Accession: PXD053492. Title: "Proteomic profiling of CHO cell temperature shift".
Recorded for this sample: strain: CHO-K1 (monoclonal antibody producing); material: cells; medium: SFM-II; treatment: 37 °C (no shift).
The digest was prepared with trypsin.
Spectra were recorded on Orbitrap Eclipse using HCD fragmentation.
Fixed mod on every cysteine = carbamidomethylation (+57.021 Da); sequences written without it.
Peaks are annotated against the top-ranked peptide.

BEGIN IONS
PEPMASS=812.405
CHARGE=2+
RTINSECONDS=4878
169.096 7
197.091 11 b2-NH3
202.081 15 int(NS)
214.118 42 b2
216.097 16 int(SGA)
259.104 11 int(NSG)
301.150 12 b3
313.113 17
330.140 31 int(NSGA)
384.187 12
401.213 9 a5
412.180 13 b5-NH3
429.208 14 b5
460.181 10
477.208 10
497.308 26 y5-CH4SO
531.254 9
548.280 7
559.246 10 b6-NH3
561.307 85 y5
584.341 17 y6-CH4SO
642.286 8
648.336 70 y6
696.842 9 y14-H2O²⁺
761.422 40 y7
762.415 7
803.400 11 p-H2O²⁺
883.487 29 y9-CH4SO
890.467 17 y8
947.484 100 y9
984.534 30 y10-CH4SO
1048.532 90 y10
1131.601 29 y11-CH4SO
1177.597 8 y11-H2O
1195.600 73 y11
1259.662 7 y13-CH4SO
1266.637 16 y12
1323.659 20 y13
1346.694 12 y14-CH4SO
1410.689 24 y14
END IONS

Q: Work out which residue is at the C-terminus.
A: The residue is lysine (K).

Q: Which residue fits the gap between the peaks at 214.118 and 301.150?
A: That is a gap of 87.032, so it matches serine (S) (residue mass 87.032).

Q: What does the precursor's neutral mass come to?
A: 1622.795 Da, where the mass equals 2 times (m/z − 1.00728).

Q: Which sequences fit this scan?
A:
  VNSGAFTGEISPGM(ox)IK - 0.99